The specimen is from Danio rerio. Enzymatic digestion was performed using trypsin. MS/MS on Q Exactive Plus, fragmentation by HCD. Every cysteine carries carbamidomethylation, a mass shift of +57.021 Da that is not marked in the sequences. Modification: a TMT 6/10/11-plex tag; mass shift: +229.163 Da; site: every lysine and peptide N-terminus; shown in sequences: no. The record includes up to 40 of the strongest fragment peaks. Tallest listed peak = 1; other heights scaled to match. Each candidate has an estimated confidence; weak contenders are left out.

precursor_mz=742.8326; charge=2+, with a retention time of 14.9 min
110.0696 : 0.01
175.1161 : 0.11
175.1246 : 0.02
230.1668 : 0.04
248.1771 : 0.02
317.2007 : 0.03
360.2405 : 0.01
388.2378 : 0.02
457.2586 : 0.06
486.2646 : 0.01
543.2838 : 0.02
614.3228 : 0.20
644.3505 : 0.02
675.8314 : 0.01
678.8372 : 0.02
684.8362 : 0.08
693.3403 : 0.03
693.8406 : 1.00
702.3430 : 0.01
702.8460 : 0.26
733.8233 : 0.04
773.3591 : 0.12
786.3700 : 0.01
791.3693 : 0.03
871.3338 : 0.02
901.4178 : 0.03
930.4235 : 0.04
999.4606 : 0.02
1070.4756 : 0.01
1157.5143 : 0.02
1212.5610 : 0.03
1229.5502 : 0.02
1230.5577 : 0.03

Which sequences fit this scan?
SAS[Phospho]GSGDAGPVDR
Match probability: 98%

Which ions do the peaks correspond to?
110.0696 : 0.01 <n/a>
175.1161 : 0.11 <y1+>
175.1246 : 0.02 <n/a>
230.1668 : 0.04 <whole tag>
248.1771 : 0.02 <n/a>
317.2007 : 0.03 <b1+>
360.2405 : 0.01 <a2+>
388.2378 : 0.02 <b2+>
457.2586 : 0.06 <b3-H3PO4+>
486.2646 : 0.01 <y4+>
543.2838 : 0.02 <y5+>
614.3228 : 0.20 <y6+>
644.3505 : 0.02 <n/a>
675.8314 : 0.01 <n/a>
678.8372 : 0.02 <n/a>
684.8362 : 0.08 <n/a>
693.3403 : 0.03 <n/a>
693.8406 : 1.00 <p-H3PO4++>
702.3430 : 0.01 <n/a>
702.8460 : 0.26 <n/a>
733.8233 : 0.04 <p-H2O++>
773.3591 : 0.12 <b7-H3PO4+>
786.3700 : 0.01 <y8+>
791.3693 : 0.03 <n/a>
871.3338 : 0.02 <b7+>
901.4178 : 0.03 <b9-H3PO4+>
930.4235 : 0.04 <y10+>
999.4606 : 0.02 <n/a>
1070.4756 : 0.01 <y12-H3PO4+>
1157.5143 : 0.02 <n/a>
1212.5610 : 0.03 <b12-H3PO4+>
1229.5502 : 0.02 <n/a>
1230.5577 : 0.03 <n/a>